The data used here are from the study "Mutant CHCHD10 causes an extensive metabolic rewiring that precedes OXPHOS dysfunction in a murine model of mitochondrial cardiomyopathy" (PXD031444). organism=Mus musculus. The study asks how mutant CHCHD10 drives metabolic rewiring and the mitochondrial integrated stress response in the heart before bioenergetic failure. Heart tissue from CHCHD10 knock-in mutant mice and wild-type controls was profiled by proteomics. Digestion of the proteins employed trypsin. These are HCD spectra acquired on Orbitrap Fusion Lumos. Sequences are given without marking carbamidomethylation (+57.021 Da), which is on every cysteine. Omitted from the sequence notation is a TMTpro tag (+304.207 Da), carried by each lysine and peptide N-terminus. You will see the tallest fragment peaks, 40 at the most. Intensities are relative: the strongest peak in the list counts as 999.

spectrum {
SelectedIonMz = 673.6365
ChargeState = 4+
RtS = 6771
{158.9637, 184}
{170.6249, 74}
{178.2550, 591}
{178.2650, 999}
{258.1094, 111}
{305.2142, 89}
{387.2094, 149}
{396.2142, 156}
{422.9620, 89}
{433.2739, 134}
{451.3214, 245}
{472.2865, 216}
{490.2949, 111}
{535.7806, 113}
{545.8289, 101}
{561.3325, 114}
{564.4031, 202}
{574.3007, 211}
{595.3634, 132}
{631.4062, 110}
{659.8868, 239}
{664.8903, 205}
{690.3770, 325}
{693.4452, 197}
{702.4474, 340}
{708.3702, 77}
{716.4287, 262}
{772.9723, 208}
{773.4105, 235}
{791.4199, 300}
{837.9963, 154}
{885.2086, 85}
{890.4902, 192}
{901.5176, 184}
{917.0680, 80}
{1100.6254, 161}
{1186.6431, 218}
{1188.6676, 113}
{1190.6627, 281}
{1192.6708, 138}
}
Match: QGAETVQELLEVAKDSIPR
P(correct): 0.99
Lower-ranked matches: n/a
Modifications: only the fixed ones; Precursor error: +2.6 ppm; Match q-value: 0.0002; Protein: Ectonucleoside triphosphate diphosphohydrolase 5 (Entpd5, Q9WUZ9); Neutral mass: 2690.517 Da; Order not fixed by the main ion series: Q7-E8, A13-D15, S16-R19
Peaks accounted for: 258.1094 -> int(GAE), 305.2142 -> intact tag, 433.2739 -> b1+, 472.2865 -> y4+, 490.2949 -> b2+, 545.8289 -> y7++, 561.3325 -> b3+, 595.3634 -> y8++, 659.8868 -> y9++, 690.3770 -> b4+, 716.4287 -> y10++, 772.9723 -> y11++, 773.4105 -> b5-H2O+, 791.4199 -> b5+, 890.4902 -> b6+, 901.5176 -> y13++